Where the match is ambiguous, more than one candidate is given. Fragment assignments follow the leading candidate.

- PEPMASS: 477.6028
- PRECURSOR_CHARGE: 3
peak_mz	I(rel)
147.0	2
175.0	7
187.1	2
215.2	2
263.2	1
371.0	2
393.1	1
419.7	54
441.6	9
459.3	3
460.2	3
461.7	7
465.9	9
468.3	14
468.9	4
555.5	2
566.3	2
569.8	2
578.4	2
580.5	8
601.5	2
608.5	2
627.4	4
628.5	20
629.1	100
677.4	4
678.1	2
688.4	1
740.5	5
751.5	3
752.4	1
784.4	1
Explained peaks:
  601.5 y5
  688.4 y6 +S
  580.5 y10 2+
  629.1 y11 2+ +P
  419.7 y11 3+
  175.0 b2 +SS
  468.3 b5 +PPV
Proposed peptide: SSPPVQFSLLHSK[Label:2H(4)], 80%
Precursor neutral mass: 1429.787 Da

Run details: Taxon: Homo sapiens. The sample: strain: Flp-In T-REx 293; material: cells; time: 3 h induction. Proteins were subjected to digestion with trypsin. The measurements were made on LTQ Orbitrap Elite. Fragment masses are of low resolution, good to about 0.5 m/z.